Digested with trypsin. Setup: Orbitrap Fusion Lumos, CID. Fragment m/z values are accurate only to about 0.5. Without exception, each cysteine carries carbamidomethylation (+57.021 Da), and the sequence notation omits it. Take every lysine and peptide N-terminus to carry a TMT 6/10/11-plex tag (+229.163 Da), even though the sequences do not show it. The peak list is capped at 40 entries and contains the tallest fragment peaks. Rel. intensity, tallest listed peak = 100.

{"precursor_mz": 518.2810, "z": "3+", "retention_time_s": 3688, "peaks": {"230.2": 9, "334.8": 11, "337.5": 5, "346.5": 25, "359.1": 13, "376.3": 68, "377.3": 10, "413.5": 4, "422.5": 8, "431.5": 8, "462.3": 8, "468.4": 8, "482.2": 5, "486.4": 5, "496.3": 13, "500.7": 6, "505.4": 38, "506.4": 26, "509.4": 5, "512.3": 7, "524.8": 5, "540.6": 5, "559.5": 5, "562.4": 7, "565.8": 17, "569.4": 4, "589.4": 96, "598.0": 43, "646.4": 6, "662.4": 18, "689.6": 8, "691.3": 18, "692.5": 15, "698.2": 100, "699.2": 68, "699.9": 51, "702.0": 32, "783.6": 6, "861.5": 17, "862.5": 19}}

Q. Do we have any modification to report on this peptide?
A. No, none to report.

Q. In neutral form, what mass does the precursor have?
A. Neutral mass: 1551.821 Da; formula: (m/z − 1.00728) × 3.

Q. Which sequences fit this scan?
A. EFEENGLEK
Estimated confidence: 95%

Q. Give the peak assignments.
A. y1 (376.3), y2 (505.4), y8++ (598.0), b1 (359.1), b6++ (468.4), b8++ (589.4), p-H2O+++ (512.3), y1 M+1 (377.3)

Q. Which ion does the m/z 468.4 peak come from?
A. m/z 468.4: b6++, the first 6 residues (EFEENG), charge 2+.

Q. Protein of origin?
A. 17S U2 SnRNP complex component HTATSF1 (HTATSF1, O43719), residues 564 to 572.

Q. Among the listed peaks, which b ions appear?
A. b1, b6 and b8.